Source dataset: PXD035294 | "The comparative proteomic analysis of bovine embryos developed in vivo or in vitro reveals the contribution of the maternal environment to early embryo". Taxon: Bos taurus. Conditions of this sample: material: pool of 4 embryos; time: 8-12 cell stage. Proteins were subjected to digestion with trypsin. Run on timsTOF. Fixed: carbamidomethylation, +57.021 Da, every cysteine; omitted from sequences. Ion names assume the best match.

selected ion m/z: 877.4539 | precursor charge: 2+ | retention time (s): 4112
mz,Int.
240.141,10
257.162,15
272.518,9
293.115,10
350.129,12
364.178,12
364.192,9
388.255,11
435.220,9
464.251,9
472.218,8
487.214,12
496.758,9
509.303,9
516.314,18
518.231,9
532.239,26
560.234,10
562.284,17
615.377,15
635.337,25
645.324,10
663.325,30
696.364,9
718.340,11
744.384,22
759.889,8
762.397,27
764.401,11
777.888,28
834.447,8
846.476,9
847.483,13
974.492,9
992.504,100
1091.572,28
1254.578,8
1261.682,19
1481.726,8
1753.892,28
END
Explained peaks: y2-18 = 257.162 | b3 = 364.192 | y3 = 388.255 | y8(2+) = 496.758 | y4 = 516.314 | b5-18 = 532.239 | y5 = 615.377 | a6 = 635.337 | b6-18 = 645.324 | b6 = 663.325 | b7-18 = 744.384 | b7 = 762.397 | y8-18 = 974.492 | y8 = 992.504 | y9 = 1091.572 | y11 = 1261.682 | parent = 1753.892
Best hit: SLYEGLVM(ox)TEVQIQK (prob. 0.99)
Mods: oxidation on M8
Protein's organism: Bos taurus